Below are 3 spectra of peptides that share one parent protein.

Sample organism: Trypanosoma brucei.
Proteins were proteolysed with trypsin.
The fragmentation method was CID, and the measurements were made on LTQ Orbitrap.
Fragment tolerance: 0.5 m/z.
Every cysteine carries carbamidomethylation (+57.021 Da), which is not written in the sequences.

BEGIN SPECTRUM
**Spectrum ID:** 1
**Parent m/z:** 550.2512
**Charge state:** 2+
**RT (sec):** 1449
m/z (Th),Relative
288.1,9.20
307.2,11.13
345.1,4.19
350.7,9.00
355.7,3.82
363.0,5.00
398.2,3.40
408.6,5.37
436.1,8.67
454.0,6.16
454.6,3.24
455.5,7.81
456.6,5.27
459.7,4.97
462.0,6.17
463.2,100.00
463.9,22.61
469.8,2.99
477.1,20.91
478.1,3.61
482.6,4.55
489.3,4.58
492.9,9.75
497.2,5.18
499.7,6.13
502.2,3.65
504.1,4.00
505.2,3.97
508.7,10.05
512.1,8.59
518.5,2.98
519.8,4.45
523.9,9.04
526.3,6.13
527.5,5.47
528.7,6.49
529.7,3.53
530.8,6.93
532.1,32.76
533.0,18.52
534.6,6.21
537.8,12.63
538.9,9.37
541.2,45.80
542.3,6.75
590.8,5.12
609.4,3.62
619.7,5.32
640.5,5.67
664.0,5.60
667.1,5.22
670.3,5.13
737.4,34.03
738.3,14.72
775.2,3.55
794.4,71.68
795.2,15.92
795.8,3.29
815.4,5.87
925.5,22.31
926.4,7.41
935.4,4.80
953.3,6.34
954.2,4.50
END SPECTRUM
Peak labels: 307.2 = y2 +CK; 477.1 = y4 +GL; 737.4 = y6 +PY; 794.4 = y7 +G; 925.5 = y8 +M; 463.2 = y8 2+; 288.1 = b3-H2O; 345.1 = b4-H2O; 935.4 = b9-H2O; 541.2 = precursor-H2O 2+; 478.1 = y4 isotope; 738.3 = y6 isotope; 795.2 = y7 isotope; 926.4 = y8 isotope
Suggested sequence: SSMGPYGLCK
Estimated confidence: 99%

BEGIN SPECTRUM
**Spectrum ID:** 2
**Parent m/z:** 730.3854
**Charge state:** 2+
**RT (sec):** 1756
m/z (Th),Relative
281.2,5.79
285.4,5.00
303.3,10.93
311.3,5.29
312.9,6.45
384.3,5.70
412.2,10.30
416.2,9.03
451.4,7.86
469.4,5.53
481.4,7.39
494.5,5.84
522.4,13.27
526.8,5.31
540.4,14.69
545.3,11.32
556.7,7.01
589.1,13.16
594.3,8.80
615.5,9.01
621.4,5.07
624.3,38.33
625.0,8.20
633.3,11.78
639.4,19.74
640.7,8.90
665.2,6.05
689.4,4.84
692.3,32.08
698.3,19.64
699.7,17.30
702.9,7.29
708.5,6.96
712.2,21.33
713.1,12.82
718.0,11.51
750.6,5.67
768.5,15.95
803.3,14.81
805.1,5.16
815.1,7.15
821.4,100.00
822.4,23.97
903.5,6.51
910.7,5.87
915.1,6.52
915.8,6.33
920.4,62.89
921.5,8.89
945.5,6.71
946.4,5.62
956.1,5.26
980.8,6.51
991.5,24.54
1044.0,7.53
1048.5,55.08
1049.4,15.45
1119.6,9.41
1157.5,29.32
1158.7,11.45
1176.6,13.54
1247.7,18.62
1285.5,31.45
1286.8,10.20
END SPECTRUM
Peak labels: 303.3 = y2 +QR; 416.2 = y3 +L; 545.3 = y4 +E; 692.3 = y5 +M(ox); 821.4 = y6 +E; 920.4 = y7 +V; 991.5 = y8 +A; 1048.5 = y9 +G; 1119.6 = y10 +A; 1176.6 = y11 +G; 589.1 = y11 2+; 1247.7 = y12 +A; 624.3 = y12 2+; 412.2 = b5; 469.4 = b6 +G; 540.4 = b7 +A; 639.4 = b8 +V; 768.5 = b9 +E; 1157.5 = b12 +M(ox)EL; 1285.5 = b13 +Q; 803.3 = y6-H2O; 903.5 = y7-NH3; 615.5 = y12-H2O 2+; 451.4 = b6-H2O; 522.4 = b7-H2O; 621.4 = b8-H2O; 384.3 = a5; 822.4 = y6 isotope; 921.5 = y7 isotope; 1049.4 = y9 isotope; 1158.7 = b12 isotope
Suggested sequence: LVAGAGAVEM(ox)ELQR
Estimated confidence: 99%

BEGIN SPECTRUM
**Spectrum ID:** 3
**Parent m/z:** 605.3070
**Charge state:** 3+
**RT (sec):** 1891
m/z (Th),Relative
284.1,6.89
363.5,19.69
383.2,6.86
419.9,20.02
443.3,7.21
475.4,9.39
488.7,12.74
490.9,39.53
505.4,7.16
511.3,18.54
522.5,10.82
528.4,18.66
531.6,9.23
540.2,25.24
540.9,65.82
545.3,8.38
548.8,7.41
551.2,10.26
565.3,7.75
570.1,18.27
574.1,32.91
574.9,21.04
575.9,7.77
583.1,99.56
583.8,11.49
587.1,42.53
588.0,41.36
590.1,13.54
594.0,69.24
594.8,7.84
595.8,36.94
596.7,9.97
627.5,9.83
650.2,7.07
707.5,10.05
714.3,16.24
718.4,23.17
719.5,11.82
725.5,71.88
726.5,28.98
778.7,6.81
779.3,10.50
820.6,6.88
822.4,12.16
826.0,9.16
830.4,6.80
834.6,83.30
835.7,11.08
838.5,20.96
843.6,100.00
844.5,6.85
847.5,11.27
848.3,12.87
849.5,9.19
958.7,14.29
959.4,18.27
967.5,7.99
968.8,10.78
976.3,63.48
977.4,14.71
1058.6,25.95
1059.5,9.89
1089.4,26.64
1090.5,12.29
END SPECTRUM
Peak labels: 284.1 = y2 +HK; 511.3 = y4 +NI; 725.5 = y6 +IT; 838.5 = y7 +I; 419.9 = y7 2+; 967.5 = y8 +E; 548.8 = y9 2+ +E; 714.3 = y12 2+ +EAM; 843.6 = y14 2+ +EE; 718.4 = b6; 976.3 = b8 +EE; 488.7 = b8 2+; 1089.4 = b9 +I; 545.3 = b9 2+; 834.6 = b14 2+; 475.4 = y8-H2O 2+; 830.4 = b7-NH3; 719.5 = b6 isotope; 726.5 = y6 isotope; 977.4 = b8 isotope; 1090.5 = b9 isotope
Suggested sequence: KEEEAMEEIITNIHK
Estimated confidence: 99%

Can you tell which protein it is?
CCT-theta (Tb10.6k15.2330, Q38AE5).

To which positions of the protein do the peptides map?
SSMGPYGLCK (39-48), KEEEAMEEIITNIHK (266-280), LVAGAGAVEMELQR (403-416).

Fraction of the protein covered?
They account for 39 of the protein's 537 residues (7%).